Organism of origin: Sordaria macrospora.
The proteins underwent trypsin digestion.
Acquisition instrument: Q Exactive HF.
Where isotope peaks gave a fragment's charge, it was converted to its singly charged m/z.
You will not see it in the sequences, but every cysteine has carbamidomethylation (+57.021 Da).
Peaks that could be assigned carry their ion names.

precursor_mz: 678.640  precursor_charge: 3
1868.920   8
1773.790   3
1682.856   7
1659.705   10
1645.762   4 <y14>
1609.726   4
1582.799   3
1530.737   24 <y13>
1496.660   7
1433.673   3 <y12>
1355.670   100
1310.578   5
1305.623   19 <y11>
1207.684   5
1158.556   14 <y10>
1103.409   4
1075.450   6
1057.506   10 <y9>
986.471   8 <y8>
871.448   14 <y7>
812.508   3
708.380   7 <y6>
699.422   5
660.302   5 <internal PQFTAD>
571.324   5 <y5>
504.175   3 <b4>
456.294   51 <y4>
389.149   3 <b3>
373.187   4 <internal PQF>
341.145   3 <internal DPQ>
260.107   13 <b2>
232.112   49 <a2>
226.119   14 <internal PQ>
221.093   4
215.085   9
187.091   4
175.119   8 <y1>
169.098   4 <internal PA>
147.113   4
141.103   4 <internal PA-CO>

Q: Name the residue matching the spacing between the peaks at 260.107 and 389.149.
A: The separation is 129.042, consistent with glutamate (E) at residue mass 129.043.

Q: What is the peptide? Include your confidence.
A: CVEDPQFTADYHDPALR, probability 99%

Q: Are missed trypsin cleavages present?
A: No, none.

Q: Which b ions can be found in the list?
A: b2, b3 and b4.